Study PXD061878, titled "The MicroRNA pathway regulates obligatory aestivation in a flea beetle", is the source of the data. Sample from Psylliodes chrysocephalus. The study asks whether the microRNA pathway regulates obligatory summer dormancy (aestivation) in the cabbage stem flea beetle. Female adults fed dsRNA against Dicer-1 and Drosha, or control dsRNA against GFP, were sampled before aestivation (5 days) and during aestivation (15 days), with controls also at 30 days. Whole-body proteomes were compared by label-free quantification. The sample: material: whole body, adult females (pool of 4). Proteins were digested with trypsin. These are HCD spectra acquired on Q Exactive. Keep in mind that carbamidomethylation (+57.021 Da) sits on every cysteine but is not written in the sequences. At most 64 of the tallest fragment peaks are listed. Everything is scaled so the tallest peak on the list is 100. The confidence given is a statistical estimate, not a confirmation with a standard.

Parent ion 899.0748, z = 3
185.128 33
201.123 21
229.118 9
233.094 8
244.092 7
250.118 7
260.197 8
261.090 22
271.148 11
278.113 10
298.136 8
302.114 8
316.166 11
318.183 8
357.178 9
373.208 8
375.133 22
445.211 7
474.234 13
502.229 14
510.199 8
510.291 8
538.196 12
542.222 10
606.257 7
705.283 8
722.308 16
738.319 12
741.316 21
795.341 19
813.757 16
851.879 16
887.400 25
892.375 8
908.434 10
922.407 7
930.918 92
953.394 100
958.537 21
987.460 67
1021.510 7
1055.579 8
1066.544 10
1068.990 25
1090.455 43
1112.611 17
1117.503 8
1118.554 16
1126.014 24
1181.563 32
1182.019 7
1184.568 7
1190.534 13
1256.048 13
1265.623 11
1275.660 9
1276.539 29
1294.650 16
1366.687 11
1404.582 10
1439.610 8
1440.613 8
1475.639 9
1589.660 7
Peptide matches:
  AIMENYISALNAQWHPDCFVCR	99%
Modified residues: only the fixed ones
Monoisotopic mass: 2694.2141 Da
Intensity explained: 67%
Observed mass: 2694.203 Da
Fragment matches: 185.128 [b2], 201.123 [internal IS], 233.094 [internal ME-CO], 244.092 [internal EN], 250.118 [internal NY-CO], 261.090 [internal ME], 278.113 [internal NY], 316.166 [b3], 375.133 [internal MEN], 445.211 [b4], 538.196 [internal MENY], 542.222 [b5-NH3], 738.319 [y11^2], 741.316 [y5], 795.341 [y12^2], 851.879 [y13^2], 887.400 [y14^2], 922.407 [y15-NH3^2], 930.918 [y15^2], 953.394 [y7], 987.460 [y16^2], 1068.990 [y17^2], 1090.455 [y8], 1117.503 [y18-NH3^2], 1126.014 [y18^2], 1182.019 [y19-NH3^2], 1190.534 [y19^2], 1256.048 [y20^2], 1276.539 [y9], 1404.582 [y10], 1475.639 [y11], 1589.660 [y12]
Likely co-fragmented peptide: LGFLTFCPTNLGTTVR (2+, m/z 898.97): 318.183 [b3], 958.537 [y9], 1118.554 [y10], 1265.623 [y11]